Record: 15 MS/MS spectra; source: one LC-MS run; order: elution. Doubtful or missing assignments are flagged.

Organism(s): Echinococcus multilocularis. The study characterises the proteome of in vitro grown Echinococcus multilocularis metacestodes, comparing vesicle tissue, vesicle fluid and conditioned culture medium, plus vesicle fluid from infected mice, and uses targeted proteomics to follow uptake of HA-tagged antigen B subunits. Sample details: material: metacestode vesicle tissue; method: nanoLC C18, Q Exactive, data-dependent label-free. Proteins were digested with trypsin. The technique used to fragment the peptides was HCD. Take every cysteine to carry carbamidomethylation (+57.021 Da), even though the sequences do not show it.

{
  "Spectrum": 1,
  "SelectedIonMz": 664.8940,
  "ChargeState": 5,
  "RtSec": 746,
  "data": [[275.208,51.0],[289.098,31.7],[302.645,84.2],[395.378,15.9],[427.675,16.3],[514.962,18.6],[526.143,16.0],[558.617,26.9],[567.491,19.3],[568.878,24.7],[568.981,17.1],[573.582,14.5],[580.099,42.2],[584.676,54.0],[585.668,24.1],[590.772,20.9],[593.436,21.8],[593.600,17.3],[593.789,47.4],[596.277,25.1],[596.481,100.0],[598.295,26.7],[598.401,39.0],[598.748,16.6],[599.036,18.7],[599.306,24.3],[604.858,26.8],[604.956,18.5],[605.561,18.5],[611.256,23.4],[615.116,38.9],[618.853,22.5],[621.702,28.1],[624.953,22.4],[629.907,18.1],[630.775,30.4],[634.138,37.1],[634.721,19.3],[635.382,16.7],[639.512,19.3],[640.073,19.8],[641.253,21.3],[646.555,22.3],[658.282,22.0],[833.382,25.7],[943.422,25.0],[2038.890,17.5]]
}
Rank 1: no confident match

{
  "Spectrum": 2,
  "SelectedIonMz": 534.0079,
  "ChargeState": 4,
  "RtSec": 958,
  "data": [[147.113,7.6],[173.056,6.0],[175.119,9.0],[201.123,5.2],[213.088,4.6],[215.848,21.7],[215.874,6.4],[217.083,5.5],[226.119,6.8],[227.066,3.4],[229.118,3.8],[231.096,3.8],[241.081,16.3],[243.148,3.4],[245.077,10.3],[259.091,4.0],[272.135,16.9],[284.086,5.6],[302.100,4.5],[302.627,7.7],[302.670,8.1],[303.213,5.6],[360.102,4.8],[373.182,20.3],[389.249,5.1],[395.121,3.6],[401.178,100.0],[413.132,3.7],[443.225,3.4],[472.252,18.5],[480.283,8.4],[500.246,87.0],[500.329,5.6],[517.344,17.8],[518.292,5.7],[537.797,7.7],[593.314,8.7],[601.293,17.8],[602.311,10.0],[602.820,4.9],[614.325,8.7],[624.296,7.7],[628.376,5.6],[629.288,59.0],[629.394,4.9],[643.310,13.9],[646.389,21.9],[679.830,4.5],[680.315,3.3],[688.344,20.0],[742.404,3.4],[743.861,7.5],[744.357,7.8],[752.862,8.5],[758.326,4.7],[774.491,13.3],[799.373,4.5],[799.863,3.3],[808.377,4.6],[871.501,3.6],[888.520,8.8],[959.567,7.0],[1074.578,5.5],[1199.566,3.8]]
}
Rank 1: unknown

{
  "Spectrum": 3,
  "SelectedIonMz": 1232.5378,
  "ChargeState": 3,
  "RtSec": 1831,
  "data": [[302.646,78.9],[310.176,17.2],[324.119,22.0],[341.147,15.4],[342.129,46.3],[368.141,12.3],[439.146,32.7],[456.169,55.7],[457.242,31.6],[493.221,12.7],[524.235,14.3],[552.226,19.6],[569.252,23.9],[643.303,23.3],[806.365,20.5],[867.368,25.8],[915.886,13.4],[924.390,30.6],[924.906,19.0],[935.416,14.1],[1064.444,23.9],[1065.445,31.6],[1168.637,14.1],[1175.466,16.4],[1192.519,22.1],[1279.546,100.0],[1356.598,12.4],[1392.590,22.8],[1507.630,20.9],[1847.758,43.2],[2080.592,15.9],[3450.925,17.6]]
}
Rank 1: no reliable match

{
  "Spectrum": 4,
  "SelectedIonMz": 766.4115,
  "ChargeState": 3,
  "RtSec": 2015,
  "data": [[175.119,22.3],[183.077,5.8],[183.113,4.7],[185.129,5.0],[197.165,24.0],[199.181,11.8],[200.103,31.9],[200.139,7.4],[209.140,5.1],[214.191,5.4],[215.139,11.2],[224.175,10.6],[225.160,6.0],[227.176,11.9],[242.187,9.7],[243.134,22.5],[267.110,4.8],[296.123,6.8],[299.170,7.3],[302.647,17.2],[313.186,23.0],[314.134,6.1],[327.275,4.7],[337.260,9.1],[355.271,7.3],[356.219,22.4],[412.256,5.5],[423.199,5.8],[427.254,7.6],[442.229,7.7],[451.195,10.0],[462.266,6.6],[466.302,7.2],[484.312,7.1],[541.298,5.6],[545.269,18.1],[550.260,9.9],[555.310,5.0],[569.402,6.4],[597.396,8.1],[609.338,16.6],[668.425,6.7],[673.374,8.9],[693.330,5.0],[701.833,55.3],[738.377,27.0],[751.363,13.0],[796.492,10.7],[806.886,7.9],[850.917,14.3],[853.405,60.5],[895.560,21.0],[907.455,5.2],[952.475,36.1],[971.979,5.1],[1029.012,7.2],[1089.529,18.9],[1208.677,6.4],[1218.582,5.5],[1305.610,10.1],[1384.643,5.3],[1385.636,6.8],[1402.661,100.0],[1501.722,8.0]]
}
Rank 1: ELANLLTPVEKSDVQRNSQR 0.25
Annotated peaks: 175.119 [y1]; 215.139 [a2]; 243.134 [b2]; 541.298 [b5]; 545.269 [y9++]; 1089.529 [y9]; 1208.677 [b11]

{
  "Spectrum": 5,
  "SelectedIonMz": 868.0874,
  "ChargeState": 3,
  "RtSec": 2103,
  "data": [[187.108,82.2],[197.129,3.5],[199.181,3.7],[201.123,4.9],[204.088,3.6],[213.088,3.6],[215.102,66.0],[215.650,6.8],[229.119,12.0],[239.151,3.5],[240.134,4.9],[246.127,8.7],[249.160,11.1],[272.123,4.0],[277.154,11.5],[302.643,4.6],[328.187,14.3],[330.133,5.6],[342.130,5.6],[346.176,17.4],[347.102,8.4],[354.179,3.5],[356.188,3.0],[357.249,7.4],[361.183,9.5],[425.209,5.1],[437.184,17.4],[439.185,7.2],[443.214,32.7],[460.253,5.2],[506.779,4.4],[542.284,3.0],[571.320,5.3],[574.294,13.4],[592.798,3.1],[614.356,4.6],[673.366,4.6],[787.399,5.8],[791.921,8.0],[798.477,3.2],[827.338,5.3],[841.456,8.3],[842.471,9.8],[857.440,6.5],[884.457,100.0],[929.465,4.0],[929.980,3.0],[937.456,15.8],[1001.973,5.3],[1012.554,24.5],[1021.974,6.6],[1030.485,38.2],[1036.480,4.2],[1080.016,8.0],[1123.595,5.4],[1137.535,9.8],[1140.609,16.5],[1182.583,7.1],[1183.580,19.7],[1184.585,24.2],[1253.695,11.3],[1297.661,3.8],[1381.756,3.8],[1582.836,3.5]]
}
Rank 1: unidentified

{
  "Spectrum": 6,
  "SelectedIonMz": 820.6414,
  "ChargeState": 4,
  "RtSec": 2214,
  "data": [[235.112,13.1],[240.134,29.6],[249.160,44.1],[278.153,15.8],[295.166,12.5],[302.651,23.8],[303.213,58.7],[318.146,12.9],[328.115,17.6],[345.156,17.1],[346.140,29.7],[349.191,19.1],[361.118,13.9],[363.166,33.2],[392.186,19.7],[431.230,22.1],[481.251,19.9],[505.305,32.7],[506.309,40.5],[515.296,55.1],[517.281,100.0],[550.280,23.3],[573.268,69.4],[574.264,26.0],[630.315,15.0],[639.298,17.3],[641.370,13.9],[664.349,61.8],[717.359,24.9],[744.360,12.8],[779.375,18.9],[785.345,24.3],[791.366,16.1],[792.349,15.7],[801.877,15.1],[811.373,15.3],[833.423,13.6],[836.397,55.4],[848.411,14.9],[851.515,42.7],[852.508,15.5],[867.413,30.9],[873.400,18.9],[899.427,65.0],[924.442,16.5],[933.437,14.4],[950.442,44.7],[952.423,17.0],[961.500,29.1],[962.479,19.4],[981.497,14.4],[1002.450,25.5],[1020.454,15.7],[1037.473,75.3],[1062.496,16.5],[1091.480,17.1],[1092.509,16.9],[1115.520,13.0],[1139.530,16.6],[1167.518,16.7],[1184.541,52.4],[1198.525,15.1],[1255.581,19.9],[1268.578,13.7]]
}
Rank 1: unassigned

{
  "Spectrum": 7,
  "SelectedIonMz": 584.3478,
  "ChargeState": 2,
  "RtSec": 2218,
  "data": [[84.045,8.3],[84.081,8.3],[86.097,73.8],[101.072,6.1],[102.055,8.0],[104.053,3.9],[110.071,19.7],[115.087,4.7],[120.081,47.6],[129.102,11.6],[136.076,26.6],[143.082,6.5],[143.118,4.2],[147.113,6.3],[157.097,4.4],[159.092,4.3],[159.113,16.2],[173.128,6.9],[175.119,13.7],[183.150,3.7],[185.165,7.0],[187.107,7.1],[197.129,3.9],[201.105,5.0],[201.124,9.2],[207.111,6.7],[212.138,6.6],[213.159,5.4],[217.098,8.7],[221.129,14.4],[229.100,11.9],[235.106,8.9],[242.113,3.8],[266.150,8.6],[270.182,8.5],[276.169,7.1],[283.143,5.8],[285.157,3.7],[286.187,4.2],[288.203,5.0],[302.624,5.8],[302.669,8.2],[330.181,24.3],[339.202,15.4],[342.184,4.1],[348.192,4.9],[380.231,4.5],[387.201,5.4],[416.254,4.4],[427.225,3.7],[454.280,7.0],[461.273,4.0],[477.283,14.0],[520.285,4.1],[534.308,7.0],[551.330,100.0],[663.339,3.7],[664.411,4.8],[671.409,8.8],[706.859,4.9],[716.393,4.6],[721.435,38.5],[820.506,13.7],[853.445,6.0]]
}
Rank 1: IAYIKQYIR 0.25
Annotated peaks: 84.045 [imm Q-NH3]; 84.081 [imm K-NH3]; 86.097 [imm L/I]; 101.072 [imm Q]; 136.076 [imm Y]; 175.119 [y1]; 286.187 [b5-H2O++]; 288.203 [y2]; 330.181 [b3-H2O]; 348.192 [b3]; 461.273 [b4]; 820.506 [y6]

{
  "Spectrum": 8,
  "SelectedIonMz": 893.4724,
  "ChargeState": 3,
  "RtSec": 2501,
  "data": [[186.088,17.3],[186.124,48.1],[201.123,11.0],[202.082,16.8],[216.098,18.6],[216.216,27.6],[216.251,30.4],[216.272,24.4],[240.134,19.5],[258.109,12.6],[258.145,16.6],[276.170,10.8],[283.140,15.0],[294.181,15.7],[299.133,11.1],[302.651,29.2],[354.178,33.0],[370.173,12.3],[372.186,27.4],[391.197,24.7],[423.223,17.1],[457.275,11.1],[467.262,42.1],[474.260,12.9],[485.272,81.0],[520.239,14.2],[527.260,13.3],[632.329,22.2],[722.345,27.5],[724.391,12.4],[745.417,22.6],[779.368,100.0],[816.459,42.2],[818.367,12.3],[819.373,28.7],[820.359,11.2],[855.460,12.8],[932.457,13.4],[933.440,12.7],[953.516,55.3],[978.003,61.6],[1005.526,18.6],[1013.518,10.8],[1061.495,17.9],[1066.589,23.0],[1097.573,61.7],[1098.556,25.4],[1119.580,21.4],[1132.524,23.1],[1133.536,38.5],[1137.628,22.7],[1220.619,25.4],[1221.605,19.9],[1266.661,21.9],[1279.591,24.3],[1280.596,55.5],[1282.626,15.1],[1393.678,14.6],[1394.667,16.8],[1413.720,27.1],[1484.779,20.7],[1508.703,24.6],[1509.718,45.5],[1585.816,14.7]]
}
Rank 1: unassigned

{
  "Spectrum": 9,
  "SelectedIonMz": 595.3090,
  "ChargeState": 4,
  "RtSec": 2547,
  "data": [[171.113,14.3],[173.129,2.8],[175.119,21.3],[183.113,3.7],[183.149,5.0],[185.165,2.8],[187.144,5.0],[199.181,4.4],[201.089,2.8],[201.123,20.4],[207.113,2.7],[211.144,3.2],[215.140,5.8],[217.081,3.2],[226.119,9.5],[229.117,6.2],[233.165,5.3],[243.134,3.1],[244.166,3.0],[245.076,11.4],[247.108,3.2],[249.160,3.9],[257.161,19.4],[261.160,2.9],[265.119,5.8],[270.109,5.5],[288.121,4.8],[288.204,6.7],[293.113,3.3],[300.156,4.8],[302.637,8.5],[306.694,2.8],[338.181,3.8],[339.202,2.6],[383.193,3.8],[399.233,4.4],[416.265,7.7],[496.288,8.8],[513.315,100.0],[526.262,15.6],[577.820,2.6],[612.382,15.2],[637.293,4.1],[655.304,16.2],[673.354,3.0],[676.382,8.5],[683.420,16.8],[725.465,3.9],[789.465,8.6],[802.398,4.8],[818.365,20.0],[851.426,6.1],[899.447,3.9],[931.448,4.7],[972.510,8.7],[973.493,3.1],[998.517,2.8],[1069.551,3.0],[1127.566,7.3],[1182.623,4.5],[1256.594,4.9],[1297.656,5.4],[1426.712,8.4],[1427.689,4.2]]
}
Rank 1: unassigned
Some peaks fit a peptide that may have been co-isolated: FKDIFAEIYESTYR (3+, m/z 594.63): 175.119 [y1]; 338.181 [y2]; 526.262 [y4]; 655.304 [y5]; 818.365 [y6]; 851.426 [b7]; 931.448 [y7]

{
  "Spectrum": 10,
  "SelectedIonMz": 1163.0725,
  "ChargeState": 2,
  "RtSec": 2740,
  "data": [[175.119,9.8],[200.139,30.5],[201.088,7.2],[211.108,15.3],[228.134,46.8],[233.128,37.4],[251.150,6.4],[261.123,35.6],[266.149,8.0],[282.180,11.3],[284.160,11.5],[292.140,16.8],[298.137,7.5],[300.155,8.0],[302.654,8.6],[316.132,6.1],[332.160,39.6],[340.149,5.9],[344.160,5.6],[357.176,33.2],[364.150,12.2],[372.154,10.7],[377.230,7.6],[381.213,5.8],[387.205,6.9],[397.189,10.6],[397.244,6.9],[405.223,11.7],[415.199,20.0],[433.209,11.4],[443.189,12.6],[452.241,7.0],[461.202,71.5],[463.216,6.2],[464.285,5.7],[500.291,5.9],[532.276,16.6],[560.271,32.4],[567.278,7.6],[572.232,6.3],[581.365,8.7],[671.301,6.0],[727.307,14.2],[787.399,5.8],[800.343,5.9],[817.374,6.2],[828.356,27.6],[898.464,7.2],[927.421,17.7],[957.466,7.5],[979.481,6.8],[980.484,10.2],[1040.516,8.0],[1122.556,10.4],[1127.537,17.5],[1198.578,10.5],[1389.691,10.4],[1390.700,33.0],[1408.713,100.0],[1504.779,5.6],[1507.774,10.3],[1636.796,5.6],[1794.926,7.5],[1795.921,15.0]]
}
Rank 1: no reliable match

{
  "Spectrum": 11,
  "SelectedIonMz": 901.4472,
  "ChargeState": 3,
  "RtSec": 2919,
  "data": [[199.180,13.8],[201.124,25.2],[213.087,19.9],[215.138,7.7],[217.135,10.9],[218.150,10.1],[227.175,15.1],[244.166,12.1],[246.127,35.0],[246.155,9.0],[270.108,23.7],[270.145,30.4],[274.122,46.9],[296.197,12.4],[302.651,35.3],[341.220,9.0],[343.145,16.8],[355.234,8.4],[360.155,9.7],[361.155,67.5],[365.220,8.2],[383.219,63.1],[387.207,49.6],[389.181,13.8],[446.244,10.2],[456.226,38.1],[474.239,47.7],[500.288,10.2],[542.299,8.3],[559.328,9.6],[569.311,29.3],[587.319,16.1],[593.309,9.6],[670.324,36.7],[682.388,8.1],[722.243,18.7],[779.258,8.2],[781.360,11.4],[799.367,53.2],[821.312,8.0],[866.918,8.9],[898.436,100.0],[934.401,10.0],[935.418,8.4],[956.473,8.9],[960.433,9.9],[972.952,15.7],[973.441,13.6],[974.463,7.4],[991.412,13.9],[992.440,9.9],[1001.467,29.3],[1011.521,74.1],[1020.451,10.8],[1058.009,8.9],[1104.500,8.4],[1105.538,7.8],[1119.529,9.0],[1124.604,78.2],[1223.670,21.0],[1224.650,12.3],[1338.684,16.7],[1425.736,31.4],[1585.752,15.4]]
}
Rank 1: no confident match

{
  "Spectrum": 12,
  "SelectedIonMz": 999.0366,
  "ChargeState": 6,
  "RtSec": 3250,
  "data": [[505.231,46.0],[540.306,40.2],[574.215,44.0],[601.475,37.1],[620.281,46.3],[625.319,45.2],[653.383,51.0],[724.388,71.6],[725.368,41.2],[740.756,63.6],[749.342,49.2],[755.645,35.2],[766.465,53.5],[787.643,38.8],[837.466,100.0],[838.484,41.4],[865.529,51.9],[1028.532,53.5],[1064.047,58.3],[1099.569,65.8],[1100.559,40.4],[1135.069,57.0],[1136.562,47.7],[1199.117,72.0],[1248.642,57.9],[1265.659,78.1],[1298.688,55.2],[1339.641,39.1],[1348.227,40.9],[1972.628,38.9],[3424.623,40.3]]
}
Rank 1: no reliable match

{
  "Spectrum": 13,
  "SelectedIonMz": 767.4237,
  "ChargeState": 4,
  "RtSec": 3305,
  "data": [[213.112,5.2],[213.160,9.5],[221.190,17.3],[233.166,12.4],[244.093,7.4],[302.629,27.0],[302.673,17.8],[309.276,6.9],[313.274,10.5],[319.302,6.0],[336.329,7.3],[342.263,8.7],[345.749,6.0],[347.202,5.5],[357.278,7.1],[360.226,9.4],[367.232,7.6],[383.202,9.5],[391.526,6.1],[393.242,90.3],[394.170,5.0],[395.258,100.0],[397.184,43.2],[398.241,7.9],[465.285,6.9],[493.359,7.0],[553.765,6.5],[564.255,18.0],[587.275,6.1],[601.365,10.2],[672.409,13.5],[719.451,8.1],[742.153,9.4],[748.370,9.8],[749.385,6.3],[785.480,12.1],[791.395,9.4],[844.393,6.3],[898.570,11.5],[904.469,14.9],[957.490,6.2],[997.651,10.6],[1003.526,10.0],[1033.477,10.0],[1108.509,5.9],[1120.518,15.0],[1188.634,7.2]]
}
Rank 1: not identified

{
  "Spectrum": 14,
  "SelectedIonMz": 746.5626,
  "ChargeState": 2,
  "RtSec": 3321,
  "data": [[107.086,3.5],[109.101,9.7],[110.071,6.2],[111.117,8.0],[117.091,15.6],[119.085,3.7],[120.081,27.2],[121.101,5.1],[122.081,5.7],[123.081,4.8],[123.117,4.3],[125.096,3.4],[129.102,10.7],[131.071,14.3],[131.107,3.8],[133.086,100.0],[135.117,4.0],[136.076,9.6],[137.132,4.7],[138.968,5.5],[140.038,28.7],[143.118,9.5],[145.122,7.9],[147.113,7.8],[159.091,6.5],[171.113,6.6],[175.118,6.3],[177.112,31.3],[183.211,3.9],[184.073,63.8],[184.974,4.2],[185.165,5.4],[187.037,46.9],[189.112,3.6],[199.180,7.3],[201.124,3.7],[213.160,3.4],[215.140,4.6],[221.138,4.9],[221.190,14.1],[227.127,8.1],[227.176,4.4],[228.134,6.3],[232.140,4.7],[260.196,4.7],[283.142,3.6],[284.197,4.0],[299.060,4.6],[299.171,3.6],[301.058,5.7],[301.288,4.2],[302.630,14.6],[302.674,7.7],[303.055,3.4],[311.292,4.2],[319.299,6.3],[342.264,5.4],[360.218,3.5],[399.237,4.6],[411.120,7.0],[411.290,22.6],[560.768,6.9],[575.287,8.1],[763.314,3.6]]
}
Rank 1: unidentified

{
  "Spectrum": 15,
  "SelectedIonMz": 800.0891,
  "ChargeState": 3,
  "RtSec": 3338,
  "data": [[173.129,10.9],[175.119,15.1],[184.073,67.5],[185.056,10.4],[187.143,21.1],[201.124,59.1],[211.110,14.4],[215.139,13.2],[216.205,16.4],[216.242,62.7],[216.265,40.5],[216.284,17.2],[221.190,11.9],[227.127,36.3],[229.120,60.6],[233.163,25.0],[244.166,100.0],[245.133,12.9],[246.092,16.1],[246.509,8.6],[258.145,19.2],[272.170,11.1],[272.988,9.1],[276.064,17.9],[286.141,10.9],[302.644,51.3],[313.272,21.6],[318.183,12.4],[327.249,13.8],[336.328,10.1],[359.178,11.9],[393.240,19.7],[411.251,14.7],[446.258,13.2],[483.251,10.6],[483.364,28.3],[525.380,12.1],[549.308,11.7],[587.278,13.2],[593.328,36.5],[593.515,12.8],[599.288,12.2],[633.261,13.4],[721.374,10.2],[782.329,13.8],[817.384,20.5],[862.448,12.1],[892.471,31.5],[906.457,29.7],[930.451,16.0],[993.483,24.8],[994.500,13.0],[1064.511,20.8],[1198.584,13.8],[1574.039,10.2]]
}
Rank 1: not identified